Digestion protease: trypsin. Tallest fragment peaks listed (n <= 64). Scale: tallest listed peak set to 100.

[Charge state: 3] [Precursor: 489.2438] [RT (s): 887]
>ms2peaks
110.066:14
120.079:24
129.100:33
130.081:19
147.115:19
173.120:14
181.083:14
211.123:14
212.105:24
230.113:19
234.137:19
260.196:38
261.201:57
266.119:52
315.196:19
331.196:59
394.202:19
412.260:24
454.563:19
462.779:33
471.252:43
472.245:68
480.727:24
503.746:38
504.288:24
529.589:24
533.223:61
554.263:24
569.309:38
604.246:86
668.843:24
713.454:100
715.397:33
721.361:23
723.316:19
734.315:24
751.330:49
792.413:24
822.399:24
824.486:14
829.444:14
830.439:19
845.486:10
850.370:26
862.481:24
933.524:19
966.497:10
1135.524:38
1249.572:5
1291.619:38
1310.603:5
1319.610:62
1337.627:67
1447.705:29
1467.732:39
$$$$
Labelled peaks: 147.115: y1 +K, 331.196: y3 +PS, 715.397: y6 +VRE, 862.481: y7 +F, 933.524: y8 +A, 533.223: b4, 604.246: b5 +A, 751.330: b6 +F, 503.746: b8++ +VR, 1135.524: b9 +E, 1319.610: b11 +PS, 1291.619: y11-H2O, 723.316: a6, 120.079: Imm-F
Interpretation: RC(cam)SEAFVREPSK [99%]
PTMs: carbamidomethylation on C2
Error: -3.3 ppm
Measured neutral mass: 1464.710 Da
Stretches of unproven order: R1-E4, V7-R8, P10-S11